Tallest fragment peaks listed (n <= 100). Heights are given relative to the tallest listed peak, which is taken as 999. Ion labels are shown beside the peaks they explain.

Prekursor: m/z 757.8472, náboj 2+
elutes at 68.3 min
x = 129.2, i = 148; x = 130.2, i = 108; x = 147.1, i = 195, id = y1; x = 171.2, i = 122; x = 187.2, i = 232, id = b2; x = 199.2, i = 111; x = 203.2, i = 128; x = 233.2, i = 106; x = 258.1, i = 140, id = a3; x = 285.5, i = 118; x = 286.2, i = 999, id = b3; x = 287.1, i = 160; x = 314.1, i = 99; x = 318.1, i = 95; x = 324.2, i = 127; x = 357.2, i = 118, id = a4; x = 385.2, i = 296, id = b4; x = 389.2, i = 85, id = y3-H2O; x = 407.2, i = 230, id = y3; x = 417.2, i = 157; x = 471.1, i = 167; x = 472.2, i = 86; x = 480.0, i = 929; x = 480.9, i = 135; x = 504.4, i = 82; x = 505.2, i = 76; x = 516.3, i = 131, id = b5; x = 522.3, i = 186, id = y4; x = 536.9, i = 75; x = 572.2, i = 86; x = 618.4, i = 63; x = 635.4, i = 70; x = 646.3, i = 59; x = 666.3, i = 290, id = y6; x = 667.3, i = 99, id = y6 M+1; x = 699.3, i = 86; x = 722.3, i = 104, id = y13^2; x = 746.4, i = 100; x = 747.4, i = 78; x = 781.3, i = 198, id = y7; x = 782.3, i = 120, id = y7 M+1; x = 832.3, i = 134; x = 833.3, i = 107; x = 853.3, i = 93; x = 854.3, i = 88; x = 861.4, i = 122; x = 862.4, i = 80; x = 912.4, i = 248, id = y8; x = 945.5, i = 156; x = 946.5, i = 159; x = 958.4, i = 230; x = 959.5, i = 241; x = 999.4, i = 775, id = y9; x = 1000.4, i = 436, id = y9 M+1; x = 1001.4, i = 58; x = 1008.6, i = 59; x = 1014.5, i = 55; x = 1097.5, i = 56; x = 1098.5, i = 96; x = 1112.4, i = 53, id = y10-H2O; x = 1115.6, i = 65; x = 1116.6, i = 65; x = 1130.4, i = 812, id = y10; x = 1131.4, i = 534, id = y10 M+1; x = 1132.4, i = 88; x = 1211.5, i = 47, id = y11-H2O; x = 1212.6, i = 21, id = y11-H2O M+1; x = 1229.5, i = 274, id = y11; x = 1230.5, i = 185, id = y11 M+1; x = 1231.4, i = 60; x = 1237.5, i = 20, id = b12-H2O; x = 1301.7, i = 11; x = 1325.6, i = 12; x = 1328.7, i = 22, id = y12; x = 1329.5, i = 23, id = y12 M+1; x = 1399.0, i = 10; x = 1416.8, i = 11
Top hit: ADVVMSMDSGDFIK
How sure: confident, 99%
PTMs: none; Molecular formula: C64H103N15O23S2; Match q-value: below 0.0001; Source protein: Hydroxysteroid dehydrogenase-like protein 2 (hsdl2, Q6PAY8); Location: 364-377; Protein's organism: Xenopus laevis; Observed mass: 1513.680 Da; Stretches of unproven order: S9-G10, F12-I13

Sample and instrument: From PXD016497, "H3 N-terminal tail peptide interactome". The sample was sourced from Xenopus laevis. Conditions of this sample: material: egg extract; extract: biotinylated H3.3 N-terminal tail peptide pull-down, streptavidin beads. The sample was digested using trypsin. Instrument used: Orbitrap Fusion. Fragmentation used: HCD. Low-resolution MS/MS; allow 0.5 m/z on fragment masses.